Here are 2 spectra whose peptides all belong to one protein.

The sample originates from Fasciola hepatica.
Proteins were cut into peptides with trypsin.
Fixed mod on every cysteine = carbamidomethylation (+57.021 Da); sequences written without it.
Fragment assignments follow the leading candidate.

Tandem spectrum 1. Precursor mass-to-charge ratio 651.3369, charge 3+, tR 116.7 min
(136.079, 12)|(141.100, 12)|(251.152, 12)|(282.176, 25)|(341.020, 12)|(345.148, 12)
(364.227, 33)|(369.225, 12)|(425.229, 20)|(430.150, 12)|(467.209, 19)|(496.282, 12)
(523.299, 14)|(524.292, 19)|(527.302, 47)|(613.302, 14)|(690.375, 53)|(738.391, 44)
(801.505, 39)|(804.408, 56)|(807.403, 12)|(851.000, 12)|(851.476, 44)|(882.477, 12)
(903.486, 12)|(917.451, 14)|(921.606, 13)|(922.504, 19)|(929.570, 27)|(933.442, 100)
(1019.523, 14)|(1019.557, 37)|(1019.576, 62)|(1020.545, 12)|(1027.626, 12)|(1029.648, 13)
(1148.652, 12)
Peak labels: 425.229 [y3 +MFK], 524.292 [y4 +V], 738.391 [y6 +VD], 851.476 [y7 +I], 922.504 [y8 +A], 1019.557 [y9 +P], 251.152 [b2 +HL], 527.302 [b4 +IY], 690.375 [b5 +Y], 804.408 [b6 +N], 933.442 [b7 +E], 496.282 [internal PAIVD], 136.079 [imm. Y]
ID: HLIYYNEPAIVDVMFK
Reliability: confident

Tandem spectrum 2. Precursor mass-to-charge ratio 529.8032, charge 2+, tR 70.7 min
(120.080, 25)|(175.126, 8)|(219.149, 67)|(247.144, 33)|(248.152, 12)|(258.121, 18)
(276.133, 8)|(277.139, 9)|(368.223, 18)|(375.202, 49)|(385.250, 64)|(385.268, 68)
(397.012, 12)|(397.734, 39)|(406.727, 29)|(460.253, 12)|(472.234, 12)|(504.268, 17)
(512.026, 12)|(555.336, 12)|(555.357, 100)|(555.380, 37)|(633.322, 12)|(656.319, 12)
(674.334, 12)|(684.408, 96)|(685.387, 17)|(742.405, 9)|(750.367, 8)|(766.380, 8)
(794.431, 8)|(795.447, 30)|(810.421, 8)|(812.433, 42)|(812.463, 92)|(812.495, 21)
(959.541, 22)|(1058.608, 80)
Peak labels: 385.250 [y3 +PLR], 555.357 [y5 +GL], 684.408 [y6 +E], 812.463 [y7 +Q], 406.727 [y7(2+)], 959.541 [y8 +F], 247.144 [b2 +VF], 375.202 [b3 +Q], 368.223 [y3-NH3], 795.447 [y7-NH3], 397.734 [y7-H2O(2+)], 219.149 [a2], 276.133 [internal FQ], 120.080 [imm. F]
ID: VFQEGLPLR
Reliability: confident

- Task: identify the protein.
  Alpha-tocopherol transfer protein (D915_000833, A0A4E0RHZ7).

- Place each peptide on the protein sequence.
  VFQEGLPLR (190-198), HLIYYNEPAIVDVMFK (201-216).

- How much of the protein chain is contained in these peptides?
  The peptides include 25 of the 325 residues of the protein (8%).